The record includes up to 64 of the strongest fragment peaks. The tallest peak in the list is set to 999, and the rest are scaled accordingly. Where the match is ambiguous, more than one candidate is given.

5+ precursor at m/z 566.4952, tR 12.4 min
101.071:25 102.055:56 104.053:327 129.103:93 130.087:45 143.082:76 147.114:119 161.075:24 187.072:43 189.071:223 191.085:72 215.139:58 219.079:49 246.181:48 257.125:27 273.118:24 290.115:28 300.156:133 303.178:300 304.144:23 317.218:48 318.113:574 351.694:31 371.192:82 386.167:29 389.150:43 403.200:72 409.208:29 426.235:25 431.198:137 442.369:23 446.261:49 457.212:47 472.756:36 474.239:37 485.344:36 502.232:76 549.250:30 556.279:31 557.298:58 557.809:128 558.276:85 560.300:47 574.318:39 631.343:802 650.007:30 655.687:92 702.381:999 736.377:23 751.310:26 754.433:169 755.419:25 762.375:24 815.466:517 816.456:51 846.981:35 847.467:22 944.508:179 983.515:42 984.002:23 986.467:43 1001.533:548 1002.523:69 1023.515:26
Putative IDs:
* SMITGNM(ox)IGGSAGQPPKKDEAAGEPLKK | 65%
* SM(ox)ITGNMIGGSAGQPPKKDEAAGEPLKK | 25%
Measured neutral mass: 2827.440 Da
Annotated peaks, assuming the first: 104.05 = immonium M, 754.43 = y14++, 147.11 = y1, 129.10 = y1-H2O, 655.69 = y20+++, 191.09 = a2, 102.06 = immonium E, 219.08 = b2, 130.09 = y1-NH3, 485.34 = y4, 846.98 = y16++, 751.31 = b7, 101.07 = immonium Q
Likely co-fragmented peptide: MGELAGQEAVK (2+), giving 189.07 = b2, 246.18 = y2, 317.22 = y3, 318.11 = b3, 431.20 = b4, 446.26 = y4, 502.23 = b5, 574.32 = y5, 631.34 = y6, 702.38 = y7, 815.47 = y8, 944.51 = y9, 986.47 = b10, 1001.53 = y10

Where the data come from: Sample organism: Acididesulfobacillus acetoxydans. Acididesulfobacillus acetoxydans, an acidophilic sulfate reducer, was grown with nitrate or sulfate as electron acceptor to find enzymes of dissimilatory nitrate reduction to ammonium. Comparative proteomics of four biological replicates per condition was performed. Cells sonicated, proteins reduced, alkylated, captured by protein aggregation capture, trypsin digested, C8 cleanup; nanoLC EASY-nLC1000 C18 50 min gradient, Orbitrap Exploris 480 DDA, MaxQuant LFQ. Experimental condition: strain: DSM 29876; material: cells; medium: anoxic basal medium with glycerol and yeast extract; time: mid-exponential phase; treatment: sulfate as electron acceptor (20 mM sulfate). The peptides result from digestion with trypsin. Instrument = Orbitrap Exploris 480; fragmentation = HCD.